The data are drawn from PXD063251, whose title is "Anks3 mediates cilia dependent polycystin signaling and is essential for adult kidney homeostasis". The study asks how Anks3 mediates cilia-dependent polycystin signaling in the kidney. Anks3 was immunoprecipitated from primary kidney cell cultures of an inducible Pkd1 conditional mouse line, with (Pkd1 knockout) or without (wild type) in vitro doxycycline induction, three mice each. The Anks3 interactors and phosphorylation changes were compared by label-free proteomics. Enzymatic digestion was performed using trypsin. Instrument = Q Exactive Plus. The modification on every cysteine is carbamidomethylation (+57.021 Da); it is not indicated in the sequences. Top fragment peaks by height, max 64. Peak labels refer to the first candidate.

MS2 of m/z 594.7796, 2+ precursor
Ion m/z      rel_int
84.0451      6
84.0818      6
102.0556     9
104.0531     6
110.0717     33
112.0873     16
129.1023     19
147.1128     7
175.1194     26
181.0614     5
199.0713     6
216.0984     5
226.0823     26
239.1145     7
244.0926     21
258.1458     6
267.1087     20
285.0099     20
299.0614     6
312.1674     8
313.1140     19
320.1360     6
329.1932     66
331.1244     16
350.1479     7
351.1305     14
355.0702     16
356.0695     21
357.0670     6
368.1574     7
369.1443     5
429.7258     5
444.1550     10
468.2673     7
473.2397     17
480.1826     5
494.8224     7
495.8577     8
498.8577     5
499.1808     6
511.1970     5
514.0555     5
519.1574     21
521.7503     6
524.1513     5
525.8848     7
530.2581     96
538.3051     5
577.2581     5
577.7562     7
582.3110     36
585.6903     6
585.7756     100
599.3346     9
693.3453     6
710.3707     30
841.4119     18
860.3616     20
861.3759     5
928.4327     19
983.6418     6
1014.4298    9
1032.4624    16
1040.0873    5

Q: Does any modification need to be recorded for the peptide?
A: Modifications to report: none.

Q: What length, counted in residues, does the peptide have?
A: A total of 10 residues.

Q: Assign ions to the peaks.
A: y1 175.1194, y3 329.1932, y5 599.3346, y7^2 429.7258, y8^2 473.2397, y9^2 530.2581, b2 244.0926, b3 331.1244, b7 860.3616, b9 1014.4298, y3-17 312.1674, y4-17 468.2673, y5-17 582.3110, y6-17 710.3707, y7-17 841.4119, y8-17 928.4327, y9-17^2 521.7503, b2-18 226.0823, b3-18 313.1140, b4-18 444.1550, a1 102.0556, a2 216.0984, precursor-18^2 585.7756, imm(E-18) 84.0451, imm(M) 104.0531, imm(R-17) 112.0873

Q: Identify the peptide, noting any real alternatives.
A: ENSMQNRPGR (almost certain, 99%)